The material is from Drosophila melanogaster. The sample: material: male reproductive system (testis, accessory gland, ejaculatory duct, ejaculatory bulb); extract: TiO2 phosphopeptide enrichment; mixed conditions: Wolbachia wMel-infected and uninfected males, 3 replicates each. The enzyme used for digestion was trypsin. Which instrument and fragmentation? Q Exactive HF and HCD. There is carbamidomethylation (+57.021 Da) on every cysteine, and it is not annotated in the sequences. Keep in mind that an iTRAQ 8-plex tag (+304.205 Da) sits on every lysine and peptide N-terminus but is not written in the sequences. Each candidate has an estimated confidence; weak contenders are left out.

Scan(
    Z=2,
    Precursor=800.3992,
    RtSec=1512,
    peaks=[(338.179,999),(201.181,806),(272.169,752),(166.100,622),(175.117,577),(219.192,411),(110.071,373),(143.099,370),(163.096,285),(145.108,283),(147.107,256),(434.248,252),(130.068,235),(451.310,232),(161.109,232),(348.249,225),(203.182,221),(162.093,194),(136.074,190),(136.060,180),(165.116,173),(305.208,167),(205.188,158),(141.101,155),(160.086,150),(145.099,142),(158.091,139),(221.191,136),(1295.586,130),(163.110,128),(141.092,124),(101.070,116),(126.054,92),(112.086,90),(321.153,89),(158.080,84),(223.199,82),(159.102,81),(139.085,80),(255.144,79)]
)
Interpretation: EQSQQLEDYR
Reliability: 90%
Could also be: -
Elemental formula: C60[13C]7H106N19[15N]O25; Calculated monoisotopic mass: 1598.7843 Da; Intensity explained: 24%; Precursor neutral mass: 1598.784 Da
Marked peaks: 175.117 is y1; 338.179 is y2; 434.248 is b1; 158.091 is y1-17; 321.153 is y2-17; 101.070 is imm. Q; 112.086 is imm. R-17; 136.074 is imm. Y